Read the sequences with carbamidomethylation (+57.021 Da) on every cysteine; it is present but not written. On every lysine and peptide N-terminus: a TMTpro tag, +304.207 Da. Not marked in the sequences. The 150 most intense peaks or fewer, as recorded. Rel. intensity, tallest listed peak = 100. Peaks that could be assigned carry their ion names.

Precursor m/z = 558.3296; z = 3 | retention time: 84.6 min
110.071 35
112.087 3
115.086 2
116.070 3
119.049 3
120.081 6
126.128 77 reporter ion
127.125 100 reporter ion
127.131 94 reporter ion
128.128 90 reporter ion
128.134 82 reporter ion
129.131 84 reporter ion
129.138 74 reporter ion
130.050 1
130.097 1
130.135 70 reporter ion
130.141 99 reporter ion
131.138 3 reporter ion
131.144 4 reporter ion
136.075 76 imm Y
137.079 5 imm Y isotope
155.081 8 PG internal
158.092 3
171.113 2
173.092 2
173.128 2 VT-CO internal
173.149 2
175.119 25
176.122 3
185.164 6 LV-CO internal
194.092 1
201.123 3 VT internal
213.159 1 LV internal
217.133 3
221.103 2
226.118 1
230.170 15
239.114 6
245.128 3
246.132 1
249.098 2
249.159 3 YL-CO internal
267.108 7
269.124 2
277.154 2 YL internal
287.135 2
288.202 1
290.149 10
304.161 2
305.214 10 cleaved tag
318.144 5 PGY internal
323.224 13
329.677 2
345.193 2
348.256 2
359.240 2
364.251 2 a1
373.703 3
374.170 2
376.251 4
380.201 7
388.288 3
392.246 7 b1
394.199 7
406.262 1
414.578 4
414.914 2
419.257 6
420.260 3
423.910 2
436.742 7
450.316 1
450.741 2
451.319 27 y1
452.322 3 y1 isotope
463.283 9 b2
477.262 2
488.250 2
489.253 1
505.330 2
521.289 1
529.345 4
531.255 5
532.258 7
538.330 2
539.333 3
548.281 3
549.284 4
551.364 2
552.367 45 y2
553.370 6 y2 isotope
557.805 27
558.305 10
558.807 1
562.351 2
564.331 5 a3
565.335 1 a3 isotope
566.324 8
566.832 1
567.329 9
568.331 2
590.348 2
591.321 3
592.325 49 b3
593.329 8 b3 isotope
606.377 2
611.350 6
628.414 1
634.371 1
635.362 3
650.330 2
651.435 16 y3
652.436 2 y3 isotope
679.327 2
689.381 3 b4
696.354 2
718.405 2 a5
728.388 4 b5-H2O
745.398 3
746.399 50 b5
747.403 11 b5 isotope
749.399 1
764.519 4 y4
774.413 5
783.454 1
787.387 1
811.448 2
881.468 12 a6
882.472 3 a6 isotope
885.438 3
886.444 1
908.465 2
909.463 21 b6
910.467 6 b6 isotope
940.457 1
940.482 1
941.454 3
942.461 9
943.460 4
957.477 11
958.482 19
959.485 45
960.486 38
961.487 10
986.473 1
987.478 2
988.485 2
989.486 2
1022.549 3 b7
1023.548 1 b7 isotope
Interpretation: SAEPGYLVTK
Estimated confidence: 99%
Monoisotopic mass: 1671.9693 Da
Error: -1.4 ppm
Backbone bonds with an ion: 9 of 9
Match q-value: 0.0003
Measured neutral mass: 1671.967 Da
Stretches of unproven order: none

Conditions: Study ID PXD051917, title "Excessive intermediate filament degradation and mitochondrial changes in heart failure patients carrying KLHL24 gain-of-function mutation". The sample derives from Homo sapiens. enzyme=trypsin. Acquired on Orbitrap Exploris 480 with HCD.